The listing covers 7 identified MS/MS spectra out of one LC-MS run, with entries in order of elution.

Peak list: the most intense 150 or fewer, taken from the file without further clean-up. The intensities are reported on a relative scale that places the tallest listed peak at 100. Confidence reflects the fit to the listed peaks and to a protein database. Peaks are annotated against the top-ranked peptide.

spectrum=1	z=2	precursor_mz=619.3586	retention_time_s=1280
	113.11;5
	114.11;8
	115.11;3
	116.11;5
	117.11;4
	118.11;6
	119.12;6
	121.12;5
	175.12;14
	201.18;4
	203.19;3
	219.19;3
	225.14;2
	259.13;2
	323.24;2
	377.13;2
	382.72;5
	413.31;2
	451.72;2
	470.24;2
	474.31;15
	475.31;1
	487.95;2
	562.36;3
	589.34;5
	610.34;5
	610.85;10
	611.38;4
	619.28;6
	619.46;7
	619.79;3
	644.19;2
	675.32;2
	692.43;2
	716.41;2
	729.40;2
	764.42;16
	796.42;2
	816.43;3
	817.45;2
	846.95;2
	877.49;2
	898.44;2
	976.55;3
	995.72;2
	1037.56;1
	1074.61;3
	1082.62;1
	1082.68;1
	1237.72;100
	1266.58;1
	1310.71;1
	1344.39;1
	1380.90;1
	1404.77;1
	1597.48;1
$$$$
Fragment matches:
  175.12 y(1) +R
  474.31 y(4) +IVS
  589.34 y(5) +D
  562.36 b(2) +[iTRAQ8plex]-TR
  764.42 b(4) +SD
  382.72 b(4)^2
  877.49 b(5) +I
  976.55 b(6) +V
  610.85 parent-17^2
  1237.72 parent
  113.11 tag reporter
  114.11 tag reporter
  115.11 tag reporter
  116.11 tag reporter
  117.11 tag reporter
  118.11 tag reporter
  119.12 tag reporter
  121.12 tag reporter
  475.31 y(4) 13C
Sequence: [iTRAQ8plex]-TRSDIVSR
P(correct): 98%

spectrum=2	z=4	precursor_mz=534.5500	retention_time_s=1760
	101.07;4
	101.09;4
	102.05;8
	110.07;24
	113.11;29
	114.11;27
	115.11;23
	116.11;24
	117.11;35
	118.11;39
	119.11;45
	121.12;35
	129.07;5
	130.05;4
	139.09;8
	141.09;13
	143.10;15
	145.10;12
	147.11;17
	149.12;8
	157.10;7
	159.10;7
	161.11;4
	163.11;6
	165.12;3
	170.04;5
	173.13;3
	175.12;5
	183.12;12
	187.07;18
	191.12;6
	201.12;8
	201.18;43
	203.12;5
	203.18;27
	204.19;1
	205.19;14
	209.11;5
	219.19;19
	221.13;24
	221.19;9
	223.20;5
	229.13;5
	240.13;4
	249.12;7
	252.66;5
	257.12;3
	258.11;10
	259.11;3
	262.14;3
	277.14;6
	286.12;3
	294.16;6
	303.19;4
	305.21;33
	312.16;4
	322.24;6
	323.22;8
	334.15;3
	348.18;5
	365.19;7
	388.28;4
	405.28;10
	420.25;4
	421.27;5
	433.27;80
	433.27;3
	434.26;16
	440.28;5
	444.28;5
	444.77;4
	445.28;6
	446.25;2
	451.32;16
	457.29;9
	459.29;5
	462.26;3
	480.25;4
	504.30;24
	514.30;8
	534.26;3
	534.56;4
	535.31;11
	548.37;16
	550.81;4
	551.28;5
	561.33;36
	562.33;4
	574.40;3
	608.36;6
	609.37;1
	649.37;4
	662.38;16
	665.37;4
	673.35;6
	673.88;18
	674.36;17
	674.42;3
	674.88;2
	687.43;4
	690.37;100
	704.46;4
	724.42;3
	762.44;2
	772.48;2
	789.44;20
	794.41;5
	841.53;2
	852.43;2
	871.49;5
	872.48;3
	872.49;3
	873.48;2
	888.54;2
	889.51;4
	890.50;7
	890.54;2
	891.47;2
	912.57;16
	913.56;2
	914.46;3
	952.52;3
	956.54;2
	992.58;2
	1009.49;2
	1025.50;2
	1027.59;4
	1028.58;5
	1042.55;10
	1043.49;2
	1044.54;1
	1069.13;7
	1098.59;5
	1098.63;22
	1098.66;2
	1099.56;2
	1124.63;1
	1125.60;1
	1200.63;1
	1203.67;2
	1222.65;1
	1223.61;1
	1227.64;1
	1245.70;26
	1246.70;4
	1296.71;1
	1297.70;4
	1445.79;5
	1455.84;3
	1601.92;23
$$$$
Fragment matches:
  451.32 y(1) +K[iTRAQ8plex]
  548.37 y(2) +P
  704.46 y(3) +R
  841.53 y(4) +H
  421.27 y(4)^2
  912.57 y(5) +A
  1027.59 y(6) +D
  514.30 y(6)^2
  1098.63 y(7) +A
  1245.70 y(8) +F
  673.88 y(9)^2 +T
  1445.79 y(10) +V
  433.27 b(1) +[iTRAQ8plex]-Q
  504.30 b(2) +A
  561.33 b(3) +G
  690.37 b(4) +E
  789.44 b(5) +V
  890.50 b(6) +T
  1223.61 b(9) +FAD
  794.41 b(12)^2 +AHR
  687.43 y(3)-17
  665.37 y(9)-17^2
  673.35 b(4)-17
  405.28 a(1)
  662.38 a(4)
  258.11 internal AGE
  462.26 internal AHRP
  102.05 imm(E)
  110.07 imm(H)
  113.11 tag reporter
  114.11 tag reporter
  115.11 tag reporter
  116.11 tag reporter
  117.11 tag reporter
  118.11 tag reporter
  119.11 tag reporter
  121.12 tag reporter
  259.11 internal AGE 13C
  562.33 b(3) 13C
  1246.70 y(8) 13C
Sequence: [iTRAQ8plex]-QAGEVTFADAHRPK[iTRAQ8plex]
P(correct): 99%

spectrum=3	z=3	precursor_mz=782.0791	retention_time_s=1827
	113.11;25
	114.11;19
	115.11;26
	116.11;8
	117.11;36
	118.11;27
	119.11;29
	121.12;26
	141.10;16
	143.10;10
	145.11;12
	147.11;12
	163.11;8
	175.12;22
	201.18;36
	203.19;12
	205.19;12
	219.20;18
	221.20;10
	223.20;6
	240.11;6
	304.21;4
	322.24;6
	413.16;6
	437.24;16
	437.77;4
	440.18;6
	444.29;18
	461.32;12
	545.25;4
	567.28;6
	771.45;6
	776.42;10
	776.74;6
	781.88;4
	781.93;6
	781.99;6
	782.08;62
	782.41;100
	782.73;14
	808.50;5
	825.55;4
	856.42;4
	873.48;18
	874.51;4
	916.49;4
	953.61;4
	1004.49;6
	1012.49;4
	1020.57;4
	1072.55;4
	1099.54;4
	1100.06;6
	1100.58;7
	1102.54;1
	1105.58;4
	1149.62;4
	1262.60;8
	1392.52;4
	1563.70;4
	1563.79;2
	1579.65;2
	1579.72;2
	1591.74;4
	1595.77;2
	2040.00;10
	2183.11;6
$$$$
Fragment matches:
  175.12 y(1) +R
  304.21 y(2)^2 +K[iTRAQ8plex]
  873.48 b(5)
  437.24 b(5)^2
  567.28 b(7)^2 +ME
  1262.60 b(8) +E
  808.50 y(4)-17
  782.08 parent^3
  113.11 tag reporter
  114.11 tag reporter
  115.11 tag reporter
  116.11 tag reporter
  117.11 tag reporter
  118.11 tag reporter
  119.11 tag reporter
  121.12 tag reporter
Sequence: [iTRAQ8plex]-RPAEDMEEEQAFK[iTRAQ8plex]R
P(correct): 90%

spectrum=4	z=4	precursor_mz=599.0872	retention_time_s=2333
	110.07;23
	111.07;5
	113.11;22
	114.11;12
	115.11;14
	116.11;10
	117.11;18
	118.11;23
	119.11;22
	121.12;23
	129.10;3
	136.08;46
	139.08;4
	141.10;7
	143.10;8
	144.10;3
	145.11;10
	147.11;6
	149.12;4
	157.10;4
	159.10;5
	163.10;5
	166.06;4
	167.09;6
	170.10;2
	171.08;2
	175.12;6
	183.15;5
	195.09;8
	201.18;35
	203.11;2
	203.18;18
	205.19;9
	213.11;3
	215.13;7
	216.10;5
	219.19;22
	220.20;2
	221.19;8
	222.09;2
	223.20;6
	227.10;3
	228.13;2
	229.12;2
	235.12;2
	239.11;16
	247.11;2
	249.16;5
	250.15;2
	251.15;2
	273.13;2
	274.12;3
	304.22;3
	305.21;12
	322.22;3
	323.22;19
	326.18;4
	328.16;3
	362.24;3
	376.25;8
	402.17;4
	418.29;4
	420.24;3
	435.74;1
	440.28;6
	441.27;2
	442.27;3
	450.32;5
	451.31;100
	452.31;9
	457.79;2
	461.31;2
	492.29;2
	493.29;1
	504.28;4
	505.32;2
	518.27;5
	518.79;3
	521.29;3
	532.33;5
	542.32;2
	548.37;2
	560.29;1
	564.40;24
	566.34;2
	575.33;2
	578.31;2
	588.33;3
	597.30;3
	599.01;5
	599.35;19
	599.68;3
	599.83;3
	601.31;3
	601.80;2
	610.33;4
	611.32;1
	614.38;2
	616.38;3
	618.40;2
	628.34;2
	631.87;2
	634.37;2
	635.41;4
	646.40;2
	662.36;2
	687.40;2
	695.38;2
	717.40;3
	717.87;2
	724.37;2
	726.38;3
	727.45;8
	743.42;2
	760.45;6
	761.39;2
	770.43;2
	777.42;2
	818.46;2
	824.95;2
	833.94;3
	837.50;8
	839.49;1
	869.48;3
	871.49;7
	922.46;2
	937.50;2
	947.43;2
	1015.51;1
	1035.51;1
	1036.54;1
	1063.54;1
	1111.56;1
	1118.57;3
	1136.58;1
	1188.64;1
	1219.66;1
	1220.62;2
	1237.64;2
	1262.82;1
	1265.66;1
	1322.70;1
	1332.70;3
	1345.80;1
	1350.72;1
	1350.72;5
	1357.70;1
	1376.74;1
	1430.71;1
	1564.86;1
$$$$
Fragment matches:
  451.31 y(1) +K[iTRAQ8plex]
  564.40 y(2) +I
  727.45 y(3) +Y
  922.46 b(5)
  518.27 b(6)^2 +L
  1136.58 b(7) +T
  1237.64 b(8) +T
  1350.72 b(9) +L
  726.38 b(10)^2 +T
  833.94 b(12)^2 +SQ
  1118.57 b(7)-18
  1332.70 b(9)-18
  110.07 imm(H)
  136.08 imm(Y)
  305.21 whole tag
  113.11 tag reporter
  114.11 tag reporter
  115.11 tag reporter
  116.11 tag reporter
  117.11 tag reporter
  118.11 tag reporter
  119.11 tag reporter
  121.12 tag reporter
  111.07 imm(H) 13C
  452.31 y(1) 13C
Sequence: [iTRAQ8plex]-THYSELTTLTSQYIK[iTRAQ8plex]
P(correct): 98%

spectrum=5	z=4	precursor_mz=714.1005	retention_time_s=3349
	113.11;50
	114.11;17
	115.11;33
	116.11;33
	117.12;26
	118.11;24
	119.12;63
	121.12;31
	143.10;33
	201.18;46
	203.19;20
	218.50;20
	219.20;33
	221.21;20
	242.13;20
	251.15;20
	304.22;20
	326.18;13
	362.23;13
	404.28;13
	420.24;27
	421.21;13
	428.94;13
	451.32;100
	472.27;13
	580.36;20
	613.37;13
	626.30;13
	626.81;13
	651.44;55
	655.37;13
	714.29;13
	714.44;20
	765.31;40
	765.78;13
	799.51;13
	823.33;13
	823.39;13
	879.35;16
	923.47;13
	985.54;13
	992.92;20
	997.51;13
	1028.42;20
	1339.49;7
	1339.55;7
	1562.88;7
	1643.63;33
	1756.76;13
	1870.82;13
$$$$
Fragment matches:
  451.32 y(1) +K[iTRAQ8plex]
  651.44 y(3) +SI
  420.24 b(1) +[iTRAQ8plex]-D
  626.30 b(9)^2
  765.31 b(11)^2 +C[Methylthio]E
  1643.63 b(12) +N
  1756.76 b(13) +L
  992.92 b(15)^2 +LD
  113.11 tag reporter
  114.11 tag reporter
  115.11 tag reporter
  116.11 tag reporter
  117.12 tag reporter
  118.11 tag reporter
  119.12 tag reporter
  121.12 tag reporter
Sequence: [iTRAQ8plex]-DAERGDDTSC[Methylthio]ENLLDAFSIK[iTRAQ8plex]
P(correct): 90%

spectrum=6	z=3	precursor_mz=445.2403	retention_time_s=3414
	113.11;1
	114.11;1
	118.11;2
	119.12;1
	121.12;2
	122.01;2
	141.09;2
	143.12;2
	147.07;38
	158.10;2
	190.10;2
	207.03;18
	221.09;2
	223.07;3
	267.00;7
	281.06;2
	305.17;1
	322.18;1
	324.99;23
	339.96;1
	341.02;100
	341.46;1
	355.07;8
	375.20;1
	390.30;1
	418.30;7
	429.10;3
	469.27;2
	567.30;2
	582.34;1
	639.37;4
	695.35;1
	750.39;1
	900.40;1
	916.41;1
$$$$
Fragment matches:
  322.18 y(2) +FR
  582.34 y(4) +LF
  639.37 y(5) +G
  916.41 y(7) +C[Methylthio]Q
  418.30 b(1) +[iTRAQ8plex]-L
  567.30 b(2) +C[Methylthio]
  695.35 b(3) +Q
  750.39 y(6)-17
  390.30 a(1)
  113.11 tag reporter
  114.11 tag reporter
  118.11 tag reporter
  119.12 tag reporter
  121.12 tag reporter
Sequence: [iTRAQ8plex]-LC[Methylthio]QGLFFR
P(correct): 90%

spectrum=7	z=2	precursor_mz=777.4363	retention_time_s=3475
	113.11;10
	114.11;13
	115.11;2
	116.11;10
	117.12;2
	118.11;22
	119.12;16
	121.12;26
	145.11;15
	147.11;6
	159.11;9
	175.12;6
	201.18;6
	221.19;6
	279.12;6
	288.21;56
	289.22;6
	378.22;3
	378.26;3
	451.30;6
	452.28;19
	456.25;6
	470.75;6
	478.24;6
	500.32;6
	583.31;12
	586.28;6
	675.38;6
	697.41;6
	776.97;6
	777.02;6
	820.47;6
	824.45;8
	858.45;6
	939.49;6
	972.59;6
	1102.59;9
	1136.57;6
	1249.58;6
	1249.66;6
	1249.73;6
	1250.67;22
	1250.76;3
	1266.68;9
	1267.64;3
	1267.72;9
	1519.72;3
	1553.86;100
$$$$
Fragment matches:
  175.12 y(1) +R
  288.21 y(2) +L
  858.45 y(7)
  1102.59 y(9) +ML
  452.28 b(1) +[iTRAQ8plex]-F
  583.31 b(2) +M
  824.45 b(4) +LQ
  939.49 b(5) +D
  1266.68 b(8) +VLD
  1249.66 b(8)-17
  1553.86 parent
  113.11 tag reporter
  114.11 tag reporter
  115.11 tag reporter
  116.11 tag reporter
  117.12 tag reporter
  118.11 tag reporter
  119.12 tag reporter
  121.12 tag reporter
Sequence: [iTRAQ8plex]-FMLQDVLDLR
P(correct): 98%

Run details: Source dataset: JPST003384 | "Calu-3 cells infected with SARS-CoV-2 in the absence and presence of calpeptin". Derived from Homo sapiens. The study examines how the proteome of the human lung adenocarcinoma cell line Calu-3 changes on SARS-CoV-2 infection. Infection was done with and without calpeptin, a cysteine protease inhibitor that acts on the viral protease Mpro and on host cathepsin L and calpain. Each sample was fractionated, apparently by cation exchange, and the fractions were analysed by LC-MS/MS. Sample details: strain: Calu-3; material: cells. For digestion, trypsin was used. Instrument of acquisition: TripleTOF 5600.